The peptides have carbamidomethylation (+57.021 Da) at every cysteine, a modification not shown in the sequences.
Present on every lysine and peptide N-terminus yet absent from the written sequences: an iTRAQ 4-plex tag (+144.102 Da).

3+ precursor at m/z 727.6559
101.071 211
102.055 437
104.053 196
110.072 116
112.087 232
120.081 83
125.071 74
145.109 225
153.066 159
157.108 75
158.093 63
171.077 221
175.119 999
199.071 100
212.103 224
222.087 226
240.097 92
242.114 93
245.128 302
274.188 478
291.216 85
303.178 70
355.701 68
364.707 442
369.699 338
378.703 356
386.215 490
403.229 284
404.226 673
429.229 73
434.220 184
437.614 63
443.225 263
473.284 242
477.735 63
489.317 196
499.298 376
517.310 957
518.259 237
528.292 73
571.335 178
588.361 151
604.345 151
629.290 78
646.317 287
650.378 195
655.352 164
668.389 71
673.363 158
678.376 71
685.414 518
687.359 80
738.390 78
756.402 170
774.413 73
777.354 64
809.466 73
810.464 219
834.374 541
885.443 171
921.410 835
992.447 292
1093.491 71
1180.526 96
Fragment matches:
101.07: Q immonium
102.06: E immonium
104.05: M immonium
112.09: R-NH3 immonium
145.11: whole tag
157.11: y1-H2O
158.09: y1-NH3
175.12: y1
274.19: y2
303.18: b2
386.22: b3-H2O
403.23: y3
404.23: b3
489.32: a4
499.30: b4-H2O
517.31: b4
518.26: y4
604.35: b5
629.29: y5-NH3
646.32: y5
673.36: b6-H3PO4
774.41: b7-H3PO4
777.35: y6
834.37: y7
921.41: y8
992.45: y9
1093.49: y10
1180.53: y11
Ranked matches:
1) SATLSS[+79.9663]TESTASGMQDEVR	0.80
2) SATLSST[+79.9663]ESTASGMQDEVR	0.15
Too few site-determining ions to place the modification firmly.
Protein: A-kinase anchor protein 12 (Akap12, Q9WTQ5)
Species: Mus musculus
Neutral mass: 2179.946 Da

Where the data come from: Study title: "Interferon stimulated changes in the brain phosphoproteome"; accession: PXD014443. The biological source of the sample is Mus musculus. Sample details: material: primary astrocytes; extract: singly phosphorylated peptides; fraction: 2. Proteins were proteolysed with trypsin. Data were collected on Q Exactive.